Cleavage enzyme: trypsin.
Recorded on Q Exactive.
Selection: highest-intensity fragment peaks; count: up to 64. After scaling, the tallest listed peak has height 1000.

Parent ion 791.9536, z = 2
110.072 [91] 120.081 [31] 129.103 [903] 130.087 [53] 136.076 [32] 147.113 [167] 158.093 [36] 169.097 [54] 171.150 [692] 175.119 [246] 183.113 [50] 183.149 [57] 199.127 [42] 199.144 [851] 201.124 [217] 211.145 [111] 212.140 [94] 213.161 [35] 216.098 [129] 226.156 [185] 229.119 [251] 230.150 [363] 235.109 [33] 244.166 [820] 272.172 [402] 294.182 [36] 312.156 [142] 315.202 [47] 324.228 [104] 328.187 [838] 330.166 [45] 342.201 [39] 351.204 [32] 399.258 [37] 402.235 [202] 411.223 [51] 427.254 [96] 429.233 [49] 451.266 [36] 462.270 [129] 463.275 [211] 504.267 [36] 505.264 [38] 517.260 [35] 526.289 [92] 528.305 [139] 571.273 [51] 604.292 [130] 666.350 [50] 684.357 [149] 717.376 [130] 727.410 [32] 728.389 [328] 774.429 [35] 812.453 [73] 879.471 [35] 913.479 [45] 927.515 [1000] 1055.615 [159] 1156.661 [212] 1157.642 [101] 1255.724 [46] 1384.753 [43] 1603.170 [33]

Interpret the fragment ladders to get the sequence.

Precursor: m/z 791.9536; charge: 2+; neutral mass: 1581.893 Da.

y ladder as read from the C-terminus, with water plus a proton (19.018) as the base:
y1 147.113: +128.095 = K
y2 244.166: +97.053 = P
y3 315.202: +71.036 = A
y4 402.235: +87.033 = S
y5 517.260: +115.025 = D
y6 604.292: +87.032 = S
y7 717.376: +113.084 = L/I
y9 927.515: +210.139 = perhaps L/I + P (order unknown)
y10 1055.615: +128.100 = K
y11 1156.661: +101.046 = T
y12 1255.724: +99.063 = V
y13 1384.753: +129.029 = E
Going from the last y ion to the whole peptide (MH+): 198.15 = tentatively V + V

b ions, from the N-terminus, starting at a proton (1.007):
b2 199.144: +198.137 = tentatively V + V
b3 328.187: +129.043 = E
b4 427.254: +99.067 = V
b5 528.305: +101.051 = T

Sequence with mass gaps: (198.137 Da)EVTK(210.139 Da)LSDSAPK. L = Leu or Ile.

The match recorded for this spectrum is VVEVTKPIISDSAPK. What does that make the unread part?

VV accounts for the 198.137 gap (calc. 198.137).
PI accounts for the 210.139 gap (calc. 210.137).
Total: 1581.898 Da calculated, 1581.893 Da from the precursor.

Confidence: 0.99
What each peak is:
147.113 → y1
244.166 → y2
315.202 → y3
402.235 → y4
517.260 → y5
604.292 → y6
717.376 → y7
927.515 → y9
1055.615 → y10
1156.661 → y11
1255.724 → y12
1384.753 → y13
199.144 → b2
328.187 → b3
427.254 → b4
528.305 → b5
129.103 → y1-H2O
130.087 → y1-NH3
226.156 → y2-H2O
812.453 → y8-H2O
171.150 → a2
399.258 → a4
169.097 → AP internal
183.113 → VT-H2O internal
183.149 → PI-CO internal
201.124 → VT internal
211.145 → PI internal
212.140 → TK-H2O internal
229.119 → VE internal
230.150 → TK internal
312.156 → EVT-H2O internal
324.228 → PII internal
330.166 → EVT internal
429.233 → VEVT internal
526.289 → PIISD internal